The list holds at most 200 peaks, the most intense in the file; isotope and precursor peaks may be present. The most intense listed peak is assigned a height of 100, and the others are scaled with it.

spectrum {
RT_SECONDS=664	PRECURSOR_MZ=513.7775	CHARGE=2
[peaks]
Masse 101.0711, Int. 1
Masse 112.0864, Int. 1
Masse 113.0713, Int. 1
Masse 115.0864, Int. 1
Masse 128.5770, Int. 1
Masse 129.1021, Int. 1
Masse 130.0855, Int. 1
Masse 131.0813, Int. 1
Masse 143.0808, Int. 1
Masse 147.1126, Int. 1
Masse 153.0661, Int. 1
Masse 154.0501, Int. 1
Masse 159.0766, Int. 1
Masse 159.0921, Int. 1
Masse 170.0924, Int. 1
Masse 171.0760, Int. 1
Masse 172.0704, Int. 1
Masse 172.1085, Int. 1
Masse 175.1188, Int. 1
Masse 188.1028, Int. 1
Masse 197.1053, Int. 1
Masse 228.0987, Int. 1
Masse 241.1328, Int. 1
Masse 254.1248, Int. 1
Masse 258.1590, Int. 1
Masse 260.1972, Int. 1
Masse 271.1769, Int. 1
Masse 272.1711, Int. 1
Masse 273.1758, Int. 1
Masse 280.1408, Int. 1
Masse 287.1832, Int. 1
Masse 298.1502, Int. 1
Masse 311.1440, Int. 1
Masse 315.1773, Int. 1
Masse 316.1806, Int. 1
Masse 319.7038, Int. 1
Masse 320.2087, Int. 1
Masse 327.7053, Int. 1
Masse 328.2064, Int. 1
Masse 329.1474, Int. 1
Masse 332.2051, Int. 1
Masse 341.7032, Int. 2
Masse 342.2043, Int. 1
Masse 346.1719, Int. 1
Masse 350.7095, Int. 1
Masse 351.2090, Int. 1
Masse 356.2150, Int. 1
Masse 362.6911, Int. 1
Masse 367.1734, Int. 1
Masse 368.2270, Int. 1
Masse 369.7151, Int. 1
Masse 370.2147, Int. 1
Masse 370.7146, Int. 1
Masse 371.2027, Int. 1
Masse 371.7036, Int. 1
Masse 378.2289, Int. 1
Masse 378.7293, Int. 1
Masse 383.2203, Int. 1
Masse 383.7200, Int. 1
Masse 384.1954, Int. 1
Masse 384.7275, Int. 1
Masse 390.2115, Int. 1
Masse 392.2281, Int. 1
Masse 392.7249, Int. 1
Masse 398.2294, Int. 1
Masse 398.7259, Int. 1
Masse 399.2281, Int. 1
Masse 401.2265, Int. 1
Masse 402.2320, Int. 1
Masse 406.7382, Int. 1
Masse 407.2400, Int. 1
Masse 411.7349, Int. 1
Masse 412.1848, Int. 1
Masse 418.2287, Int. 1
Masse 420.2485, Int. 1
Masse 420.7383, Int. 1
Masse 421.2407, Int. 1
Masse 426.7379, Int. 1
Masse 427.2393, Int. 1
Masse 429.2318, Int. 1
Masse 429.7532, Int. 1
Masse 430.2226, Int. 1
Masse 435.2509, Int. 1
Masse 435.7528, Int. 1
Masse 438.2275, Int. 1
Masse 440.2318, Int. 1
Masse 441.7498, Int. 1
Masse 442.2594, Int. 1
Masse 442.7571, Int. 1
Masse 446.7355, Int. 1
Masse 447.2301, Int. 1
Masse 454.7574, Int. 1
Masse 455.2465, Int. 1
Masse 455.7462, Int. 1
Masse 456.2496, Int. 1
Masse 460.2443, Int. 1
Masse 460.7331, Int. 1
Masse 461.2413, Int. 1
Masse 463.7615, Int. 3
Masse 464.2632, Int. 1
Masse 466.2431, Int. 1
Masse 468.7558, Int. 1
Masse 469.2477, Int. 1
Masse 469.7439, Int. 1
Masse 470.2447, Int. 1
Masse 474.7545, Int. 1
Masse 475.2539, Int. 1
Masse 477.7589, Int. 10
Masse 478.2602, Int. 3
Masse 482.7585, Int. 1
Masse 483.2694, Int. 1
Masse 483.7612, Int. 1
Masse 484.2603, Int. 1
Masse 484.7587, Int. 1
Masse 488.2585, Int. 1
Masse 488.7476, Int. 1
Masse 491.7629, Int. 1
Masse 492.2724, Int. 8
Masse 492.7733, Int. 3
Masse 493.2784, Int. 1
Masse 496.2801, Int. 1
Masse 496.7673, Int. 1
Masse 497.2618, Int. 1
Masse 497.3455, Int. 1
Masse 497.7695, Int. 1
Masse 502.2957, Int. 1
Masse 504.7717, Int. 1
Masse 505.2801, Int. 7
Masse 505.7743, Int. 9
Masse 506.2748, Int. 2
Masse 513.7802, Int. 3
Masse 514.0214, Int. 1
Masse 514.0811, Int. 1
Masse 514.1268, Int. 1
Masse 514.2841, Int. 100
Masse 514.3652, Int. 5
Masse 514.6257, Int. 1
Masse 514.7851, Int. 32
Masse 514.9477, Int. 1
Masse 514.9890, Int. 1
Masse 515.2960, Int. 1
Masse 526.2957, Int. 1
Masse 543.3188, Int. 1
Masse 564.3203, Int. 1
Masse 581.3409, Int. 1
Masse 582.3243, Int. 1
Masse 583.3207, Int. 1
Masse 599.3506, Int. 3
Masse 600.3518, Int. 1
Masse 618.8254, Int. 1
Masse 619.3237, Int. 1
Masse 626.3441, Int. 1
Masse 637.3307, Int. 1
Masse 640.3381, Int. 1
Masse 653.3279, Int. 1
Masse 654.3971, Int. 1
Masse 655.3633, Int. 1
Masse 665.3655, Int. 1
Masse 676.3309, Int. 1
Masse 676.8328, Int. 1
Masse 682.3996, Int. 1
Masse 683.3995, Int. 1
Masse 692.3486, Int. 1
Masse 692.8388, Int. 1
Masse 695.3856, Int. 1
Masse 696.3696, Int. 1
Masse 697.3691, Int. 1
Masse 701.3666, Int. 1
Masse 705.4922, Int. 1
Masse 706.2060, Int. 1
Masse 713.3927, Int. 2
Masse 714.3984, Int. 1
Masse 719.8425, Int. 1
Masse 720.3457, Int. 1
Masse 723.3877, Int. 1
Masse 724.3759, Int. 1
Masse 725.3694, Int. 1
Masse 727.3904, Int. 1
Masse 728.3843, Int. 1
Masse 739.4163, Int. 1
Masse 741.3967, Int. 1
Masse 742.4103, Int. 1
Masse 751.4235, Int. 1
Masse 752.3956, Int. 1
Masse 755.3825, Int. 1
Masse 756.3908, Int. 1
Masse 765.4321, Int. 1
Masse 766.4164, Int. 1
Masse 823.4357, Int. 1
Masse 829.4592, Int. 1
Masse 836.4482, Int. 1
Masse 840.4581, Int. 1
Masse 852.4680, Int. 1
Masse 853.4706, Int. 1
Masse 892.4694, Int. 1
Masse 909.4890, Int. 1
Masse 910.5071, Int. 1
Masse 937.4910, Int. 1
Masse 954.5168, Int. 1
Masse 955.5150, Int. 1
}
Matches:
1. WVPSREPR (confidence 0.90)
Mass error: -0.2 ppm; Explained intensity: 5%; Cleavages seen: 5 of 7; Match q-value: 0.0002; Protein: TonB C-terminal domain-containing protein (Amuc_0285, B2UMS1); Position in protein: 234-241; Protein's organism: Akkermansia muciniphila; Measured neutral mass: 1025.540 Da
Marked peaks:
175.1188,y1
272.1711,y2
741.3967,y6
371.2027,y6^2
840.4581,y7
420.7383,y7^2
626.3441,b5
755.3825,b6
723.3877,y6-H2O
724.3759,y6-NH3
362.6911,y6-NH3^2
823.4357,y7-NH3
411.7349,y7-H2O^2
258.1590,a2
727.3904,a6
504.7717,parent-H2O^2
513.7802,parent^2
112.0864,immonium R-NH3
159.0921,immonium W
273.1758,y2 isotope
371.7036,y6^2 isotope
421.2407,y7^2 isotope
756.3908,b6 isotope

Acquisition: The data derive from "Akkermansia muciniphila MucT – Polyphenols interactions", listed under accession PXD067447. Organism: Akkermansia muciniphila ATCC BAA-835. Sample details: strain: MucT (ATCC BAA-835); material: cells; medium: basal medium; treatment: vehicle control; time: 12 h. Protease: trypsin. Fragment spectra were generated by HCD and measured on Orbitrap Exploris 480.